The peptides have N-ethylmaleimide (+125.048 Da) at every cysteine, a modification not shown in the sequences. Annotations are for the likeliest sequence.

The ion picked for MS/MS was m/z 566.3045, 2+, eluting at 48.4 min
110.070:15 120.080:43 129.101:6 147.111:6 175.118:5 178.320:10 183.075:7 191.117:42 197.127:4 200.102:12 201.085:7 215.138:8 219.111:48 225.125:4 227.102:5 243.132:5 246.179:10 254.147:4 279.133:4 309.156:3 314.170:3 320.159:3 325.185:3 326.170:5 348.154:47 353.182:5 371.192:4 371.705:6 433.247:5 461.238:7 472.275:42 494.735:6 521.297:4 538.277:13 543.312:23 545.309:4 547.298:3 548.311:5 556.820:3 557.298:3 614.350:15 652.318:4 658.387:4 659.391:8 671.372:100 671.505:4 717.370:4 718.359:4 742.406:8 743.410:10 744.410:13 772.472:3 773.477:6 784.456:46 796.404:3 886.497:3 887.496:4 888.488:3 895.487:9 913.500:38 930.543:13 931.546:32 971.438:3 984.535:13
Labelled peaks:
ion	m/z
y1 +K	147.11
y2 +V	246.18
y4 +PE	472.28
y5 +A	543.31
y6 +A	614.35
y7 +G	671.37
y8 +L	784.46
y9 +E	913.50
y10 +A	984.54
b2 +FA	219.11
b3 +E	348.15
b4 +L	461.24
y1-H2O	129.10
y9-H2O	895.49
a2	191.12
a3	320.16
a4	433.25
precursor-H2O^2	557.30
int. AE-H2O	183.08
int. GAA	200.10
int. AE	201.09
int. EL-CO	215.14
int. EL-H2O	225.13
int. PE	227.10
int. EL	243.13
int. AEL	314.17
int. PEV	326.17
int. AELG	371.19
imm(F)	120.08
Best match: FAELGAAPEVK
Chance of being right: 0.99
Mods: none
Molecular formula: C52H82N12O16
Intensity explained: 71%
Backbone bonds with an ion: 9 of 10
Precursor neutral mass: 1130.594 Da

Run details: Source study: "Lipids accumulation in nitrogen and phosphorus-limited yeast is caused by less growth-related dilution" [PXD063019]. Species in the dataset: Yarrowia lipolytica and Rhodotorula toruloides. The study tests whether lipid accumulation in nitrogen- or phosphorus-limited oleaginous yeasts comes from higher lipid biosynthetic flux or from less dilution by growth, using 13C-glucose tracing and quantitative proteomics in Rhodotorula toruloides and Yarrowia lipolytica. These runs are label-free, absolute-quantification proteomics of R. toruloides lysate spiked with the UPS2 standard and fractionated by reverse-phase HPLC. Recorded for this sample: strain: IFO0880; material: cells; method: label-free data-dependent acquisition, Orbitrap Fusion Lumos. The digesting enzyme was trypsin. Dissociation method: HCD.